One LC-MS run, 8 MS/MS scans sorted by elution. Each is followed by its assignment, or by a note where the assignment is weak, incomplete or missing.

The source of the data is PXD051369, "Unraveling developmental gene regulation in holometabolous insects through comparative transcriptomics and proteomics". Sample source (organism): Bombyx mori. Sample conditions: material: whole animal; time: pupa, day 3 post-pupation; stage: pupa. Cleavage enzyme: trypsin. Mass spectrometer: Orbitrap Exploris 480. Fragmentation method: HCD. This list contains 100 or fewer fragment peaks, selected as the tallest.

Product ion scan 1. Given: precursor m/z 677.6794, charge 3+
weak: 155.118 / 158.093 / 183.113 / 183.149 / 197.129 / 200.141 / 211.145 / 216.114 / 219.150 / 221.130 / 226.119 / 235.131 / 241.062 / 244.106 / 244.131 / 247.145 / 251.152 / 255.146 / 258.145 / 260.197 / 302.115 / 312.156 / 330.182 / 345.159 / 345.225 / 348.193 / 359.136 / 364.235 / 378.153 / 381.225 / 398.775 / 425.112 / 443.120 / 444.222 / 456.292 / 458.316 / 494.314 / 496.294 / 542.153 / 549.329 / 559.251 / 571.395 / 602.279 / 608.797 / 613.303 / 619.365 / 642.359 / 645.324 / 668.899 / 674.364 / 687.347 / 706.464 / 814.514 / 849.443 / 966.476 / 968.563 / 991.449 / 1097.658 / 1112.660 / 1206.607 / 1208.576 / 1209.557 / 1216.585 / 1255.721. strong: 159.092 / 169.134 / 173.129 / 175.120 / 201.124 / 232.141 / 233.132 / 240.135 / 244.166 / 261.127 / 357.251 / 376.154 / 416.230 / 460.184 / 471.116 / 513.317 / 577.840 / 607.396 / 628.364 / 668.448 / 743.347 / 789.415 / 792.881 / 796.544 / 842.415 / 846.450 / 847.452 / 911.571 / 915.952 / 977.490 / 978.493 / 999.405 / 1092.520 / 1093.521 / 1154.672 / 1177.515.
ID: VTFVVMEPYREEYVNR (prob. 0.85)
Monoisotopic mass: 2029.9931 Da | Precursor error: +11.4 ppm | Explained intensity: 15% | Observed mass: 2030.016 Da
Fragment matches:
173.129 → a2
175.120 → y1
792.881 → y12++
201.124 → b2
842.415 → y13++
915.952 → y14++
743.347 → y11++
183.113 → b2-H2O
613.303 → y9++
330.182 → b3-H2O
966.476 → y15++
1208.576 → y9-NH3
158.093 → y1-NH3
348.193 → b3

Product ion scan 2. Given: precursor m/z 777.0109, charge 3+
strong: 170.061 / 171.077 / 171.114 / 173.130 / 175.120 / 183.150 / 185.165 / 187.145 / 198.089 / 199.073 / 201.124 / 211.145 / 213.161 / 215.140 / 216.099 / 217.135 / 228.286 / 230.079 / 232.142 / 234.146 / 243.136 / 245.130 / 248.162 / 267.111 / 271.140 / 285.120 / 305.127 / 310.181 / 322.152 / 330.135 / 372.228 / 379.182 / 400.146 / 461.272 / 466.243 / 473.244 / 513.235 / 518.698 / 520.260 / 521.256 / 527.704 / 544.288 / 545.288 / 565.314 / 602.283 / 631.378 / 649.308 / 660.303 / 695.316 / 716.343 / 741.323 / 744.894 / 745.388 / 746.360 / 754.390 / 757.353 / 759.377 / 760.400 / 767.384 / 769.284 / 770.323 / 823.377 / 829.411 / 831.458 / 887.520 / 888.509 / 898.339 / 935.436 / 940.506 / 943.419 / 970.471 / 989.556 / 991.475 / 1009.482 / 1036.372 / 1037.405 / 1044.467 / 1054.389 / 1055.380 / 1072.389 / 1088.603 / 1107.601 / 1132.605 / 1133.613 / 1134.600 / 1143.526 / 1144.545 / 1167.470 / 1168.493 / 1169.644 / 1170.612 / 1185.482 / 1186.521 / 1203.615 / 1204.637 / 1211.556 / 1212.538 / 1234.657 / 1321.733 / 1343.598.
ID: GEDHC(+57.02)GIESSIVTGEPFLDEH selected as M+1 (prob. 0.99)
Monoisotopic mass: 2327.0012 Da | Explained intensity: 29% | Observed mass: 2328.011 Da (M+1 peak)
Fragment matches:
757.353 → y6
1054.389 → b10-H2O
943.419 → y8
1044.467 → y9
1072.389 → b10
400.146 → y3
769.284 → b7
898.339 → b8
285.120 → y2
473.244 → PFLD internal
1185.482 → b11
1143.526 → y10
1167.470 → b11-H2O
379.182 → y6++
602.283 → PFLDE internal
267.111 → y2-H2O
513.235 → y4
660.303 → y5
527.704 → b10-H2O++

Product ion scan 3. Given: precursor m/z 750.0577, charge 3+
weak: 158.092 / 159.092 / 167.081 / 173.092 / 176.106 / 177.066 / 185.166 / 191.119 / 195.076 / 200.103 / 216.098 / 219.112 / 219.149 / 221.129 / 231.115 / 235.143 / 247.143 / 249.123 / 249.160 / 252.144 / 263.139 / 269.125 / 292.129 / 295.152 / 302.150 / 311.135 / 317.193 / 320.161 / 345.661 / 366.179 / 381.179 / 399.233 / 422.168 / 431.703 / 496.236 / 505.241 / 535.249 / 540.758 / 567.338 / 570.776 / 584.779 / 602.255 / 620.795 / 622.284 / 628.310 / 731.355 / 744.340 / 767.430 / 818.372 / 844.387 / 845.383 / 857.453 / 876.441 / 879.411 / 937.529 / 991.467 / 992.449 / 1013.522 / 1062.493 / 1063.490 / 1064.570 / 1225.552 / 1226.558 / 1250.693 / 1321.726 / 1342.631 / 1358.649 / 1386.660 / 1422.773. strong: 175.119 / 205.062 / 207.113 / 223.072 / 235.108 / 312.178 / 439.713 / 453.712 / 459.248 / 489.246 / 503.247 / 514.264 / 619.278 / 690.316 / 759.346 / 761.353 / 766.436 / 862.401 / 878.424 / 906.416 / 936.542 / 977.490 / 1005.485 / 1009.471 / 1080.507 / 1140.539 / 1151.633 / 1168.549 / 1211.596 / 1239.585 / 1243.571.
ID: EAAQIYQTAVSQGIGAAHIAAR, carrying a sodium ion in place of a proton (+21.982 Da) at an undetermined site (prob. 0.90)
Observed mass: 2247.151 Da
Fragment matches:
223.072 → b2
1080.507 → b10-NH3
175.119 → y1
1151.633 → y12
766.436 → y8
205.062 → b2-H2O
936.542 → y10
422.168 → b4
1250.693 → y13
535.249 → b5
1422.773 → y15
195.076 → a2
1321.726 → y14
857.453 → y17++
158.092 → y1-NH3
317.193 → y3
567.338 → y5

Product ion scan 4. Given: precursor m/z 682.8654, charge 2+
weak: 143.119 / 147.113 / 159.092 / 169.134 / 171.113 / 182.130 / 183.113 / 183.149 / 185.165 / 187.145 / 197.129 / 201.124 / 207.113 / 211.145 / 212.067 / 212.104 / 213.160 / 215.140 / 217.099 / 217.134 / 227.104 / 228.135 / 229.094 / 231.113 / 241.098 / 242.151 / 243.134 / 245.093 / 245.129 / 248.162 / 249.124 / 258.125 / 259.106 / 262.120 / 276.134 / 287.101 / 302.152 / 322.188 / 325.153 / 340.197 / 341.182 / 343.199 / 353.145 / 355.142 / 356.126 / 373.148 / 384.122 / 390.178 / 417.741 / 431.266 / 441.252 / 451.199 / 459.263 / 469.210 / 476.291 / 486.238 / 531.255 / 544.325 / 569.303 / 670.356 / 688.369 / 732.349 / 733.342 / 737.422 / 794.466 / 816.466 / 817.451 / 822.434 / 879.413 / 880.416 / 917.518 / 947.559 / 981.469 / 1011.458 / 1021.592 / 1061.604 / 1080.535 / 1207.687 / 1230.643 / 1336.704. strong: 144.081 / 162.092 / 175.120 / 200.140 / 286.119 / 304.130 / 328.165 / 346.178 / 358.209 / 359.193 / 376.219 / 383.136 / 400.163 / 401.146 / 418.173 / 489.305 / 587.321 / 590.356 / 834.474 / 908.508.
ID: (+42.01)-FNNIPFTIQTK (prob. 0.80)
Observed mass: 1363.716 Da
Fragment matches:
834.474 → y7
418.173 → b3
304.130 → b2
162.092 → a1
286.119 → b2-H2O
346.178 → PFT internal
376.219 → y3
200.140 → NI-CO internal
359.193 → y3-NH3
401.146 → b3-NH3
328.165 → PFT-H2O internal
590.356 → y5
358.209 → y3-H2O
489.305 → y4
400.163 → b3-H2O
587.321 → PFTIQ internal
737.422 → y6
245.129 → PF internal
816.466 → y7-H2O
147.113 → y1
229.094 → NN internal
459.263 → IPFT internal
248.162 → y2
287.101 → b2-NH3
947.559 → y8
217.134 → PF-CO internal
215.140 → TI internal
242.151 → IQ internal
228.135 → NI internal
817.451 → y7-NH3
1061.604 → y9
343.199 → TIQ internal
183.149 → IP-CO internal
688.369 → PFTIQT internal
390.178 → a3
531.255 → b4
231.113 → FT-H2O internal
276.134 → a2
197.129 → TI-H2O internal
187.145 → TI-CO internal
417.741 → y7++
249.124 → FT internal
211.145 → IP internal

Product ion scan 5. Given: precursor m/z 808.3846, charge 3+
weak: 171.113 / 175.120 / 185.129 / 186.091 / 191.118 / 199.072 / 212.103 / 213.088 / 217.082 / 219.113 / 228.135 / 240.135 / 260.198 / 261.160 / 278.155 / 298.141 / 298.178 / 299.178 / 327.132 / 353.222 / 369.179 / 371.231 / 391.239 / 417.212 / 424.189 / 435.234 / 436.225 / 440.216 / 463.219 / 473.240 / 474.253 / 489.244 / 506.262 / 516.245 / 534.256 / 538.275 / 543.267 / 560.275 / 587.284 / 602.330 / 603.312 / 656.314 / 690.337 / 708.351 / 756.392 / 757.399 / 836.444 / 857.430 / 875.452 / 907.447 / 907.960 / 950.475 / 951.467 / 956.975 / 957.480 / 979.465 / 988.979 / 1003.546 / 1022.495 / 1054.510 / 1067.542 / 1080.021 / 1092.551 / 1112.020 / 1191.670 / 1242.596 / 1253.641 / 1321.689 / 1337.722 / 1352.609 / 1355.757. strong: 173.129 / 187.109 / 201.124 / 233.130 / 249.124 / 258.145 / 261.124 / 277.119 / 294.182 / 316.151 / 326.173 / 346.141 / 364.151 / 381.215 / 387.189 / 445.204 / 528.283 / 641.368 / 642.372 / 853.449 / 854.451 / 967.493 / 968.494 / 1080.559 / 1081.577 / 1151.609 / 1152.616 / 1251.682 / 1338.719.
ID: SLDMYTTC(+57.02)LRDPVFWM(+15.99)IMK (prob. 0.65)
Observed mass: 2422.132 Da
Fragment matches:
173.129 → a2
316.151 → b3
201.124 → b2
261.124 → y2-NH3
907.447 → y14++
298.141 → b3-H2O
1080.021 → y17-CH4SO++
957.480 → y15-CH4SO++ 13C
278.155 → y2
875.452 → y14-CH4SO++
956.975 → y15-CH4SO++
988.979 → y15++
1112.020 → y17++
538.275 → y4
1022.495 → y16-CH4SO++
1054.510 → y16++
1003.546 → y8-CH4SO
1067.542 → y8
391.239 → y3

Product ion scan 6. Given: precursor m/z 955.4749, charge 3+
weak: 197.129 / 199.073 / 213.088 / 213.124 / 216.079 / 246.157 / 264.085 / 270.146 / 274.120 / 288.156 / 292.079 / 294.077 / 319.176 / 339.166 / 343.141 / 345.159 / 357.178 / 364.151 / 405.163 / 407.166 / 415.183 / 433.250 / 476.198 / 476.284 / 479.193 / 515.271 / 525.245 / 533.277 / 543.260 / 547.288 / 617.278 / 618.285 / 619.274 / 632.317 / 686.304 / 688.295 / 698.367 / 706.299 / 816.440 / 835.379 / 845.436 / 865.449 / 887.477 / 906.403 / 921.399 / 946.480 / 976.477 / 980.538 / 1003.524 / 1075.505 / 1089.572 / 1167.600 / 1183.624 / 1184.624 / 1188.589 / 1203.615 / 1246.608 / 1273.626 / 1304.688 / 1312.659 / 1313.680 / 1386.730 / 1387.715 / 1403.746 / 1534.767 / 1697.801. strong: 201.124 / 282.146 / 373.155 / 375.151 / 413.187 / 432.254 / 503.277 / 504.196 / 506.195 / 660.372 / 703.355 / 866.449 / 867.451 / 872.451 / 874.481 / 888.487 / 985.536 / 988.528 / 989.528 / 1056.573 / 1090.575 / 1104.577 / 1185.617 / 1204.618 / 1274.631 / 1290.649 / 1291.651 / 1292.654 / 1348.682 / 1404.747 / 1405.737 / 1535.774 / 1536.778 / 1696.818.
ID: TVGALEDEIGFNPDTSLTEPAMVSLTR selected as M+1 (prob. 0.70)
Observed mass: 2863.403 Da (M+1 peak)
Fragment matches:
874.481 → y8
1405.737 → y13
1104.577 → y10
201.124 → b2
866.449 → y16++
1003.524 → y9
1387.715 → y13-H2O
476.284 → y4
1304.688 → y12
1246.608 → b12

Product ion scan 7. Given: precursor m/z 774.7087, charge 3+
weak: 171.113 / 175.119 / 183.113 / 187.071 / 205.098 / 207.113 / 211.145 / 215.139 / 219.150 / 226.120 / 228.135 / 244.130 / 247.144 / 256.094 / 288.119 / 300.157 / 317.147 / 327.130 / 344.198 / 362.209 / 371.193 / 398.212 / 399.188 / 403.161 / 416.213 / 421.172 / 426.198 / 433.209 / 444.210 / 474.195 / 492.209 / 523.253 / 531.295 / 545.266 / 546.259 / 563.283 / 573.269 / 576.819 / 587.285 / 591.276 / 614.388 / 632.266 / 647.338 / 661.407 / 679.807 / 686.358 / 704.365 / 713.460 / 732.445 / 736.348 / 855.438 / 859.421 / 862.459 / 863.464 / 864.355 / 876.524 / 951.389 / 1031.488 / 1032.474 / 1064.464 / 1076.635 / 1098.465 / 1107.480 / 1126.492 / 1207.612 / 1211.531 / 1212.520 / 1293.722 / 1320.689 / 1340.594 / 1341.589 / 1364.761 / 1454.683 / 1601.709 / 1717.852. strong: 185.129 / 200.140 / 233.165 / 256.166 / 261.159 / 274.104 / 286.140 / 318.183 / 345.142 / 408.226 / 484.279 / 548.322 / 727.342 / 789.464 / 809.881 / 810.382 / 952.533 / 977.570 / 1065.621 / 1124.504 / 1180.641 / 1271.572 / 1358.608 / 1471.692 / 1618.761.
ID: LFGTDAVFLSFGD(-18.01)DKGFDFNK (prob. 0.45); or LFGTDAVFLSFGDD(-18.01)KGFDFNK (prob. 0.45)
Positional isomers that this scan does not fully resolve.
Observed mass: 2321.104 Da
Fragment matches (best match):
233.165 → a2
1358.608 → y12
261.159 → b2
1618.761 → y14
345.142 → GTDA internal
1471.692 → y13
1124.504 → y10
1271.572 → y11
408.226 → y3
810.382 → y14++ 13C
727.342 → y6
274.104 → GTD internal
318.183 → b3
809.881 → y14++
286.140 → DAV internal
256.094 → GTD-H2O internal
855.438 → y7
736.348 → y13++
679.807 → y12++
1341.589 → y12-NH3
1031.488 → b19++
523.253 → y4
288.119 → TDA internal
686.358 → b7-H2O
421.172 → FGTD internal
859.421 → y15++
433.209 → DAVF internal
704.365 → b7
244.130 → y2-NH3
587.285 → b6-H2O
1340.594 → y12-H2O
1107.480 → y10-NH3

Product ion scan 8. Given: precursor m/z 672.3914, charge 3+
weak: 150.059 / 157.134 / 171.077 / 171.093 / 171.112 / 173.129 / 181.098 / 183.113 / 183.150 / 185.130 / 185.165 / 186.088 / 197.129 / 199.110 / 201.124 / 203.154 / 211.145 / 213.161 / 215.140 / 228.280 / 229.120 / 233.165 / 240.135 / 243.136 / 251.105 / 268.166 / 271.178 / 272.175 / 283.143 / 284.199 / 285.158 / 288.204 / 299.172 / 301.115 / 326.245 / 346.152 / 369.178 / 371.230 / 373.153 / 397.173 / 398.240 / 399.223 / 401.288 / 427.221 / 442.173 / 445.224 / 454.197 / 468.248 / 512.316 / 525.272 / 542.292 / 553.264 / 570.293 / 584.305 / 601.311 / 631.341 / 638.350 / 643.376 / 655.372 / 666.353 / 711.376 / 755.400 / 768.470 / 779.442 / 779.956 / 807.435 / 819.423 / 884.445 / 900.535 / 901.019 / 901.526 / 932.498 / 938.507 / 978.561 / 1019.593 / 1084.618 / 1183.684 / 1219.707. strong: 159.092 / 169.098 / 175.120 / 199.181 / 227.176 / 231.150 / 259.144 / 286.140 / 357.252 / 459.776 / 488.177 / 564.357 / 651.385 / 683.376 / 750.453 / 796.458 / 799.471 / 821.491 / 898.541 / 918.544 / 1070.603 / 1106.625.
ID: LIVGQN(+0.98)GILSTPAVSYIIR (prob. 0.90); or LIVGQ(+0.98)NGILSTPAVSYIIR (prob. 0.10)
Positional isomers that this scan does not fully resolve.
Monoisotopic mass: 2014.1463 Da | Precursor error: +3.0 ppm | Explained intensity: 63% | Observed mass: 2014.152 Da
Fragment matches (best match):
918.544 → y8
199.181 → a2
651.385 → y5
750.453 → y6
227.176 → b2
459.776 → y8++
169.098 → PA internal
821.491 → y7
175.120 → y1
796.458 → b8
683.376 → b7
1106.625 → y10
286.140 → N(+0.98)GI internal
564.357 → y4
1019.593 → y9
171.112 → GI internal
185.165 → IV-CO internal
399.223 → N(+0.98)GIL internal
201.124 → LS internal
268.166 → PAV internal
285.158 → VGQ internal
183.113 → LS-H2O internal
978.561 → b10-H2O
666.353 → b7-NH3
213.161 → IV internal
401.288 → y3
173.129 → LS-CO internal
1219.707 → y11
288.204 → y2
326.245 → b3
371.230 → GILS internal
398.240 → IVGQ internal
900.535 → y8-H2O
181.098 → TP-H2O internal
251.105 → SY internal
199.110 → TP internal
768.470 → a8
186.088 → GQ internal
284.199 → GIL internal
271.178 → y2-NH3
301.115 → GQN(+0.98) internal